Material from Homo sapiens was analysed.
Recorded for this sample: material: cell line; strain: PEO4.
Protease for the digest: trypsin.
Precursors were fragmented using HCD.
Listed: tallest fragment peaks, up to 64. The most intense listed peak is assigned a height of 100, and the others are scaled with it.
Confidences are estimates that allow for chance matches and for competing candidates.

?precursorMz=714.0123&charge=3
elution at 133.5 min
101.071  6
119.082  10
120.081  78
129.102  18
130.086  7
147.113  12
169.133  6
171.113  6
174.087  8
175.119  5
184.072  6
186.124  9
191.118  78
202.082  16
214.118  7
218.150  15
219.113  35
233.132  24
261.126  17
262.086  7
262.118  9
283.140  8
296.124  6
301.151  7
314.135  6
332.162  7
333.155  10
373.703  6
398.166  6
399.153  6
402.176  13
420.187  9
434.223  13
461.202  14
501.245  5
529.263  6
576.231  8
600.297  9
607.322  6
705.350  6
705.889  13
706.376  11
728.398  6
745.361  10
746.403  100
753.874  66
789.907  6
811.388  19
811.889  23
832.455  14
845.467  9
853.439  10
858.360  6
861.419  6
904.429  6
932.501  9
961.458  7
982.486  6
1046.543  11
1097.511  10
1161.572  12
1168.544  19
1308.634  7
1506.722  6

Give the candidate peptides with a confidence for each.
AFNSVDPTFDNSVPSKSEAK
Estimated probability: 0.99

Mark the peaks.
immonium F 120.081, y1-H2O+ 129.102, y1-NH3+ 130.086, y1+ 147.113, internal NS-CO 174.087, internal NS-H2O 184.072, a2+ 191.118, internal NS 202.082, y2+ 218.150, b2+ 219.113, internal FN 262.118, internal NSV-H2O 283.140, internal DPT-H2O 296.124, internal NSV 301.151, internal DPT 314.135, b3+ 333.155, y7++ 373.703, b4-H2O+ 402.176, b4+ 420.187, y4+ 434.223, internal DPTF 461.202, b5-H2O+ 501.245, internal PSKSE 529.263, internal PSKSEA 600.297, y13++ 705.350, y7-H2O+ 728.398, y14-NH3++ 745.361, y7+ 746.403, y14++ 753.874, y15++ 811.388, y15++ 13C 811.889, y8+ 845.467, y17++ 904.429, y9+ 932.501, y18++ 961.458, y10+ 1046.543, y11+ 1161.572, y12+ 1308.634, y14+ 1506.722

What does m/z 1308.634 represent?
m/z: 1308.634 | Ion: y12+ | Description: the last 12 residues (FDNSVPSKSEAK), charge 1+

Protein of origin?
DnaJ homolog subfamily C member 2 (DNAJC2, Q99543), residues 156 to 175.

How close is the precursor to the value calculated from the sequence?
A theoretical m/z of 714.0113 puts the error at +1.4 ppm.

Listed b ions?
b2, b3 and b4.